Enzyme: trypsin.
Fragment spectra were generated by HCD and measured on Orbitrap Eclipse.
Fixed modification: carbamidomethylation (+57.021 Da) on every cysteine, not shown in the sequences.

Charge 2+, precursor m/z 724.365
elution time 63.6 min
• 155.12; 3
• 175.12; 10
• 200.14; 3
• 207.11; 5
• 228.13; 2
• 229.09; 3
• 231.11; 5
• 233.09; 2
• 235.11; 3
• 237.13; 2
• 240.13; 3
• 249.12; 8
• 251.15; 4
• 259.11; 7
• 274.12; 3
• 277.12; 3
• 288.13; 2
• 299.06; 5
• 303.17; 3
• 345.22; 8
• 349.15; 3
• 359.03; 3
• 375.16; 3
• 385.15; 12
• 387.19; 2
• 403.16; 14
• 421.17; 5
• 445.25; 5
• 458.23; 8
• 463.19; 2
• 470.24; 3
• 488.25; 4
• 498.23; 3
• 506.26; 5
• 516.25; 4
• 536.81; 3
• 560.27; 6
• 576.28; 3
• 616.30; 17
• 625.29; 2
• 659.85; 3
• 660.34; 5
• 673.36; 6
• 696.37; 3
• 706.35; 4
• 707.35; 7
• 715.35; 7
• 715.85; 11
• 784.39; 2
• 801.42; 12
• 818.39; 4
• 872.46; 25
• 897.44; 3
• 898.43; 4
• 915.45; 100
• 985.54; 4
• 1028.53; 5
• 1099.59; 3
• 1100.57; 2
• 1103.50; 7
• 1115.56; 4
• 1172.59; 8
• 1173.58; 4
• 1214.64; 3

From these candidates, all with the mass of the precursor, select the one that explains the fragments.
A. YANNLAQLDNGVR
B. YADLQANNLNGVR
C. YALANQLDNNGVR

Best fit: A
Ion types: b and y; matched: 12 for A, 4 for B and 5 for C.

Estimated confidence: 99%
Assignments: 872.46 y8; 801.42 y7; 715.85 precursor-NH3^2; 175.12 y1; 715.35 precursor-H2O^2; 560.27 y5; 673.36 y6; 445.25 y4; 207.11 a2; 985.54 y9; 1099.59 y10; 576.28 b5; 235.11 b2; 349.15 b3; 784.39 y7-NH3; 463.19 b4